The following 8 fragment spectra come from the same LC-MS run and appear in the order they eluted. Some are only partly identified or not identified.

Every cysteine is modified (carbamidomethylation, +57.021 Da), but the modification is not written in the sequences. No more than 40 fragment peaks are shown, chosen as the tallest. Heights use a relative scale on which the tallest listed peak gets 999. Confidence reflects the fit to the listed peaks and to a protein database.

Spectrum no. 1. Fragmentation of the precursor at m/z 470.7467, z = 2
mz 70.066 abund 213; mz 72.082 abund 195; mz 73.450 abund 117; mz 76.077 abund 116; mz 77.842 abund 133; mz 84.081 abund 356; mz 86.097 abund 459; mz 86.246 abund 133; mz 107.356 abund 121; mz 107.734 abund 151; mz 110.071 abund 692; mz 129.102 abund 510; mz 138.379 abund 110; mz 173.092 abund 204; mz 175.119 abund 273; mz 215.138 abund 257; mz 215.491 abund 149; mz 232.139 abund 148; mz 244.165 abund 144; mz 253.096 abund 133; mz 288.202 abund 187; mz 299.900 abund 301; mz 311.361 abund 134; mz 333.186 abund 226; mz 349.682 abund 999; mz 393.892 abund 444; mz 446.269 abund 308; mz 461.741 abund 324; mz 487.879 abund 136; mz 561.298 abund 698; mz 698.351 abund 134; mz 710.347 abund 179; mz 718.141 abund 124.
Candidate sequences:
  EIHDLTGR 0.99
Explained intensity: 51%; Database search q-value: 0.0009
Fragment matches:
mz,ion
86.097,imm(L/I)
110.071,imm(H)
175.119,y1+
215.138,a2+
232.139,y2+
333.186,y3+
349.682,y6++
446.269,y4+
461.741,prec-H2O++
561.298,y5+
698.351,y6+

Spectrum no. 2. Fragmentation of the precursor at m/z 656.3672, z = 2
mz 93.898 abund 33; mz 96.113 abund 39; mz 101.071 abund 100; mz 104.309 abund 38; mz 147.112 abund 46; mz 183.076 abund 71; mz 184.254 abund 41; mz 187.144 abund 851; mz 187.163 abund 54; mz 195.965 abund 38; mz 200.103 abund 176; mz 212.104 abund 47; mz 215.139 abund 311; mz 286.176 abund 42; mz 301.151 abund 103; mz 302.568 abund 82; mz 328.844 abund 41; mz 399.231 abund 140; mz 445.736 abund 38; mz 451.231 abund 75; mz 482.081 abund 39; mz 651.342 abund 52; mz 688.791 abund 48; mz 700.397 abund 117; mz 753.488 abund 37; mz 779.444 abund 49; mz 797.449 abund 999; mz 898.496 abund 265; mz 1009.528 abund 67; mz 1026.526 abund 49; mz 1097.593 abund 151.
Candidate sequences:
  TIAQTPPQQSIK 0.99
Explained intensity: 84%; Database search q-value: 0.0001
Fragment matches:
mz,ion
101.071,imm(Q)
147.112,y1+
187.144,a2+
200.103,internal AQ
215.139,b2+
286.176,b3+
301.151,internal AQT
399.231,y7++
451.231,internal PPQQ
651.342,internal PPQQSI
700.397,y6+
779.444,y7-H2O+
797.449,y7+
898.496,y8+
1009.528,y9-NH3+
1097.593,y10+

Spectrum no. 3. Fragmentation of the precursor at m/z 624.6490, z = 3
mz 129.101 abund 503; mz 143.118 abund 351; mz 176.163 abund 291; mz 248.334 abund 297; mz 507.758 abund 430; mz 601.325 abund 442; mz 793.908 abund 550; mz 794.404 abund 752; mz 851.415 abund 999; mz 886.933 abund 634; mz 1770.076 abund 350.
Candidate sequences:
  VADGSLVTDRWTAHTSR 0.90
Explained intensity: 66%; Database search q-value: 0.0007
Fragment matches:
mz,ion
143.118,a2+
507.758,b10++
793.908,y14++
794.404,y14++ isotope
851.415,y15++
886.933,y16++

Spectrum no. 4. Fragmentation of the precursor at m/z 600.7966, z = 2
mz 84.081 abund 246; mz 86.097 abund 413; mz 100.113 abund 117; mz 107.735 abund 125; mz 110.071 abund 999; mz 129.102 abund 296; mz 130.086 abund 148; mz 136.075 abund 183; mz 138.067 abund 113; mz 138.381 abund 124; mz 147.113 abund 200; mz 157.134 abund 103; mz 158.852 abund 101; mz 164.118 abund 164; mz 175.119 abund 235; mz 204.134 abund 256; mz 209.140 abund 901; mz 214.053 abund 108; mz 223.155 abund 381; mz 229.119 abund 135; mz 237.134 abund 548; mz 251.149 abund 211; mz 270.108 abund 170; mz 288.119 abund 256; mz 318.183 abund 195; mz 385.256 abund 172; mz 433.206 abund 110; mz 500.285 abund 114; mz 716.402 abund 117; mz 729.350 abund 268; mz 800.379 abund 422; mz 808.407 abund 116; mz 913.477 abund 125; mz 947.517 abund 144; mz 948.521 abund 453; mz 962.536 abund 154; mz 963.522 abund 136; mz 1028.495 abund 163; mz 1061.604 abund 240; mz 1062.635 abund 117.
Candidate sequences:
  ATDLANDDLPR 0.99
Explained intensity: 24%; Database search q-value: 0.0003
Fragment matches:
mz,ion
86.097,imm(L/I)
175.119,y1+
270.108,b3-H2O+
288.119,b3+
385.256,y3+
500.285,y4+
729.350,y6+
800.379,y7+
913.477,y8+
1028.495,y9+

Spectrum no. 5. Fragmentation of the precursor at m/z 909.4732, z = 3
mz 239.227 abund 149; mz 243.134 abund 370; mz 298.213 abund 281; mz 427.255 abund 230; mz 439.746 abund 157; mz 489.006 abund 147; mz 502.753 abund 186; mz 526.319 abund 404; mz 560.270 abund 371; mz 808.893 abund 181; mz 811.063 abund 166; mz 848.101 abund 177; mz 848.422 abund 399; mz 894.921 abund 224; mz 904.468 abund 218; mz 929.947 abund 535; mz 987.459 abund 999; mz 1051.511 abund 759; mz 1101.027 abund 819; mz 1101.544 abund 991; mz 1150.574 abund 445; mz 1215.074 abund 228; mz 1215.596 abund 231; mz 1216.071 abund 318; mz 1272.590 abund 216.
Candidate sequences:
  ALLEVVKDAATGQPVDDRHYIMER 0.90
Explained intensity: 76%; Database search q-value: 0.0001
Fragment matches:
mz,ion
243.134,internal LE
298.213,b3+
427.255,b4+
502.753,y7++
526.319,b5+
560.270,y8++
848.422,y6+
929.947,y16++
987.459,y17++
1051.511,y18++
1101.027,y19++
1101.544,y8-H2O+
1150.574,y20++
1215.074,y21++

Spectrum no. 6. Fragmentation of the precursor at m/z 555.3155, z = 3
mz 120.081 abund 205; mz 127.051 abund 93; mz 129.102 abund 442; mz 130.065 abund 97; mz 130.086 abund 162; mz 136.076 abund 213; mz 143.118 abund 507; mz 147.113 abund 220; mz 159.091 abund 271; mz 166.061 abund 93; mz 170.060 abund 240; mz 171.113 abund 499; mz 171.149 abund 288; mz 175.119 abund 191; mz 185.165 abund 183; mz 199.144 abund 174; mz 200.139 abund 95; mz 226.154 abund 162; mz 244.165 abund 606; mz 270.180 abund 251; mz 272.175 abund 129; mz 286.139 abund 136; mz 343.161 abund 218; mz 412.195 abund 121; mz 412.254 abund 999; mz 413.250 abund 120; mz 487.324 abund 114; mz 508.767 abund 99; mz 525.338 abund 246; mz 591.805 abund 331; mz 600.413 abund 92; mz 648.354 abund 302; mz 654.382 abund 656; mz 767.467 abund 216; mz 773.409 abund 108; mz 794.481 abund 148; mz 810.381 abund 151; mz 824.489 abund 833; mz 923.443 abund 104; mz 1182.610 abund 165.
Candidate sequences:
  AVVVIGDSEGHIGLGIK 0.99
Explained intensity: 44%; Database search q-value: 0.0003
Fragment matches:
mz,ion
129.102,y1-H2O+
130.086,y1-NH3+
143.118,a2+
147.113,y1+
171.113,b2+
244.165,y5++
270.180,b3+
487.324,y5+
591.805,y12++
600.413,y6+
648.354,y13++
654.382,b7+
794.481,y8+
1182.610,y12+
Likely also present: GDLGIEIPAPK/2 at m/z 555.31, with b3+ 286.139, b4+ 343.161, y4+ 412.254, y5+ 525.338, y7+ 767.467, y8+ 824.489

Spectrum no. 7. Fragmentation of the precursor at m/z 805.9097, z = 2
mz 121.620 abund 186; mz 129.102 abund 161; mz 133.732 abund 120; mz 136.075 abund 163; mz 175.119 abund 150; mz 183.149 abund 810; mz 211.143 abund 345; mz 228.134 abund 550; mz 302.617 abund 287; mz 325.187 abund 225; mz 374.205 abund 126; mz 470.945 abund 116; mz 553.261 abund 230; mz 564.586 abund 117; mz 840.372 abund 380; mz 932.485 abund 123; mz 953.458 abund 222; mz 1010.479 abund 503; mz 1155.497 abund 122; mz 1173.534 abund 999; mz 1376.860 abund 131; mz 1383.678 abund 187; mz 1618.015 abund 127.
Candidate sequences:
  INPIYGISAEGYEGK 0.99
Explained intensity: 77%; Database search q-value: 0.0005
Fragment matches:
mz,ion
129.102,y1-H2O+
136.075,imm(Y)
183.149,internal PI-CO
211.143,internal PI
228.134,b2+
325.187,b3+
374.205,internal PIY
553.261,y5+
840.372,y8+
953.458,y9+
1010.479,y10+
1173.534,y11+
1383.678,y13+

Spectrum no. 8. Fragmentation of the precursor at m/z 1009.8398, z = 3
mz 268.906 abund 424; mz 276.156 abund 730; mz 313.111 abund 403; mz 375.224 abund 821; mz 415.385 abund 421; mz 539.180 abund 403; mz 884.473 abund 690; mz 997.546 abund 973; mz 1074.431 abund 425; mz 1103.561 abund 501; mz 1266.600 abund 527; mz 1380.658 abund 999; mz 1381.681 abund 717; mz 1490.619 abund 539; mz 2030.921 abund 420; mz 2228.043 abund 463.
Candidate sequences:
  EGIKLEDVIFGDM(+15.99)AINYEEGKWVVEK 0.60
  anything else 0.40
Fragment matches:
mz,ion
276.156,y2+
375.224,y3+
884.473,b8+
997.546,b9+
1103.561,y9+
1266.600,y10+
1380.658,y11+
2030.921,y17+

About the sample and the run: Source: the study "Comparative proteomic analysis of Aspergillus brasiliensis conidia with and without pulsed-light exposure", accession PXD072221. Sample source (organism): Aspergillus brasiliensis CBS 101740. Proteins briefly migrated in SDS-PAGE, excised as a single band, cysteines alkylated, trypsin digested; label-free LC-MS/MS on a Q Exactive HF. The sample: strain: CBS 101740; material: conidia; treatment: pulsed light; dose: 1.24 J/cm2. Proteolytic enzyme: trypsin. These spectra were measured on Q Exactive HF.